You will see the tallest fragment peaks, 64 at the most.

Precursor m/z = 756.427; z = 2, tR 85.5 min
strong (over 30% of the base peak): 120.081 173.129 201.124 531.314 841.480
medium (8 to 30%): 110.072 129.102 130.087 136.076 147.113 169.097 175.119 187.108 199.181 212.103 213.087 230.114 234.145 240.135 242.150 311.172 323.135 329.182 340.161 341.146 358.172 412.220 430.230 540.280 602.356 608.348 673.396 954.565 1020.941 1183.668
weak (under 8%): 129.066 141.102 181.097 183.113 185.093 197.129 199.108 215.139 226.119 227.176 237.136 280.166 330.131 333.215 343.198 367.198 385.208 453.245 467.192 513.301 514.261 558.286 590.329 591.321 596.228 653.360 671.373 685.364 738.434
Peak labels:
y_1	147.113
y_2	234.145
y_3	333.215
y_5	531.314
y_6	602.356
y_7	673.396
y_9	841.480
y_10	954.565
y_12	1183.668
b_2	201.124
b_3	329.182
b_4	430.230
b_5	558.286
b_6	671.373
y_1-H2O	129.102
y_1-NH3	130.087
y_5-H2O	513.301
b_2-H2O	183.113
b_3-H2O	311.172
b_4-H2O	412.220
b_5-H2O	540.280
b_6-H2O	653.360
a_2	173.129
internal PA-CO	141.102
internal PA	169.097
internal PT-H2O	181.097
internal VS	187.108
internal PT	199.108
internal QT-H2O	212.103
internal QT	230.114
internal PAA	240.135
internal IQ	242.150
internal QTQ-H2O	340.161
internal IQT	343.198
internal QTQ	358.172
internal PTVS	385.208
Best hit: SIQTQLPAAAPTVSK
Conf.: 99%
Monoisotopic mass: 1510.8355 Da; Explained intensity: 70%; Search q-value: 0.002; Measured neutral mass: 1510.839 Da; Cleavage: one end was not made by the enzyme

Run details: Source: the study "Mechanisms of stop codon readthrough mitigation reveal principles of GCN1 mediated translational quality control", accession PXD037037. The study covers Caenorhabditis elegans and Homo sapiens. Protease: trypsin. Instrument used: Q Exactive HF. Fragmentation used: HCD.